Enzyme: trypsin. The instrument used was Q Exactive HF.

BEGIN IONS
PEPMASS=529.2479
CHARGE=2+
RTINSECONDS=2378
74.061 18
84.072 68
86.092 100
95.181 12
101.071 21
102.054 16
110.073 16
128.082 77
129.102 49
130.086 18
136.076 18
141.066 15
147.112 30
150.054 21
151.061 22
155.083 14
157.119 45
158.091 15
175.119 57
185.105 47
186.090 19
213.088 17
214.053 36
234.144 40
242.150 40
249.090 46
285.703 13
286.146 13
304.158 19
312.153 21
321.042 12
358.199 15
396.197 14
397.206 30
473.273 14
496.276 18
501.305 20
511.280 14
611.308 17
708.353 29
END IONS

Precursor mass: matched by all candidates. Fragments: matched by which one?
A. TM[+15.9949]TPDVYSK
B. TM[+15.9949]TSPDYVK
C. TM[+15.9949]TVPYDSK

Choice A, TM[+15.9949]TPDVYSK.

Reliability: 99%
Fragment assignments: y1+ +K = 147.11; y2+ +S = 234.14; y3+ +Y = 397.21; y4+ +V = 496.28; y5+ +D = 611.31; y6+ +P = 708.35; b2+ +TM[+15.9949] = 249.09; y1-H2O+ = 129.10; y1-NH3+ = 130.09; y7-H2O++ = 396.20; a1+ = 74.06; int. PDV = 312.15; imm. Y = 136.08